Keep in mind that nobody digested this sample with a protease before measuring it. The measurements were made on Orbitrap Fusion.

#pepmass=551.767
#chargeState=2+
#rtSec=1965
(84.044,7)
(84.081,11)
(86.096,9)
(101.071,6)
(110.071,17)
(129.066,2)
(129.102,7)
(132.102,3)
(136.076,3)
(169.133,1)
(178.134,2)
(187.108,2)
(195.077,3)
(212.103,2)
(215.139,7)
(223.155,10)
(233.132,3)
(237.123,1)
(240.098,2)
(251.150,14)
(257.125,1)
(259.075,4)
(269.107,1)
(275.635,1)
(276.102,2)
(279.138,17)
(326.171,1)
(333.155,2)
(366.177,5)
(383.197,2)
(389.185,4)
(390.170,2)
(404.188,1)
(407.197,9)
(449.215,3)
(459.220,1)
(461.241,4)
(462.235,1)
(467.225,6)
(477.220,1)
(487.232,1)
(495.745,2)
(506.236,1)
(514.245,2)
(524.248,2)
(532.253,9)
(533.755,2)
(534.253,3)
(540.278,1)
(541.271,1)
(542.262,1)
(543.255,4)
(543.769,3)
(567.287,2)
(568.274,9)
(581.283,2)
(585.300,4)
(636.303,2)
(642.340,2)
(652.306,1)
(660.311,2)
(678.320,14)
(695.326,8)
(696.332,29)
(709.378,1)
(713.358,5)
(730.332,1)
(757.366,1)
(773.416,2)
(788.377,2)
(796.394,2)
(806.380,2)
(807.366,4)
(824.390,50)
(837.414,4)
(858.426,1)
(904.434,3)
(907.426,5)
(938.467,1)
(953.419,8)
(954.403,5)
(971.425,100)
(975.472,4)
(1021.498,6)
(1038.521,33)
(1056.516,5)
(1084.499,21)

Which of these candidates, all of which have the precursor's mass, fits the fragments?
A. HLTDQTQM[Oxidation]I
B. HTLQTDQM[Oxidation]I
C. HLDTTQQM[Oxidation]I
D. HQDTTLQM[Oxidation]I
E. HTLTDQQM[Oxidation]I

C.

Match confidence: 99%
Explained peaks:
84.044: Q-17 immonium
86.096: L/I immonium
101.071: Q immonium
110.071: H immonium
132.102: y1
215.139: y2-64
223.155: a2
251.150: b2
257.125: internal QQ
275.635: b5-18^2
276.102: internal QM[Oxidation]
279.138: y2
366.177: b3
389.185: y3-18
390.170: y3-17
404.188: b7-17^2
407.197: y3
449.215: b4-18
459.220: internal TTQQ
467.225: b4
540.278: a5
543.255: p-17^2
568.274: b5
636.303: y5
678.320: b6-18
696.332: b6
788.377: y7-64
796.394: a7
806.380: b7-18
807.366: b7-17
824.390: b7
907.426: b8-64
953.419: b8-18
954.403: b8-17
971.425: b8
Probable co-eluting peptide: KAFDKHMNL (2+, m/z 552.29): b4 462.235, y4 514.245, y5 642.340, y6 757.366, b7 858.426, y7 904.434, y8 975.472